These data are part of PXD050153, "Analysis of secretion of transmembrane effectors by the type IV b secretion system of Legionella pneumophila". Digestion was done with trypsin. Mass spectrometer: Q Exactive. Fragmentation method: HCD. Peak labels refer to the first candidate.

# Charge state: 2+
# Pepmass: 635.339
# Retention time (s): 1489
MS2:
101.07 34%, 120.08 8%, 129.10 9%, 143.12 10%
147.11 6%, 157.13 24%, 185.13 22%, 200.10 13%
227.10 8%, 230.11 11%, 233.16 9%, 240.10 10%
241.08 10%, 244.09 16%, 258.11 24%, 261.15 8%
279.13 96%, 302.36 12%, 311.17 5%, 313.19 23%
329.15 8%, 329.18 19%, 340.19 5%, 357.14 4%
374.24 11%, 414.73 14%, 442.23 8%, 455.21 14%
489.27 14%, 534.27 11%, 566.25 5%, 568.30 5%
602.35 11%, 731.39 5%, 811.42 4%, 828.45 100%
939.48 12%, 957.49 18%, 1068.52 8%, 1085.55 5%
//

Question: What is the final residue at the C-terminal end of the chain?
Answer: K, lysine.

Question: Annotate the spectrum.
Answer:
  147.11 y1
  261.15 y2
  374.24 y3
  489.27 y4
  602.35 y5
  731.39 y6
  828.45 y7
  414.73 y7^2+
  957.49 y8
  1085.55 y9
  185.13 b2
  313.19 b3
  442.23 b4
  129.10 y1-H2O
  811.42 y7-NH3
  939.48 y8-H2O
  1068.52 y9-NH3
  534.27 y9-H2O^2+
  157.13 a2
  200.10 int. AQ
  227.10 int. EP
  230.11 int. QE-CO
  240.10 int. QE-H2O
  258.11 int. QE
  329.15 int. AQE
  340.19 int. PEL
  455.21 int. PELD
  568.30 int. PELDL
  101.07 immonium Q

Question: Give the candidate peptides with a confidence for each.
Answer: LAQEPELDLNK 99%

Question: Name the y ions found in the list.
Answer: y1, y2, y3, y4, y5, y6, y7, y8 and y9.

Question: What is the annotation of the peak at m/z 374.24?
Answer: The ion at m/z 374.24 is y3, corresponding to the last 3 residues (LNK), charge 1+.

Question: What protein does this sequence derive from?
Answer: ATP-binding cassette domain-containing protein (JBJ86_17895, A0AAN5PMX4), residues 25 to 35 (not unique: other genes encoding it, 1).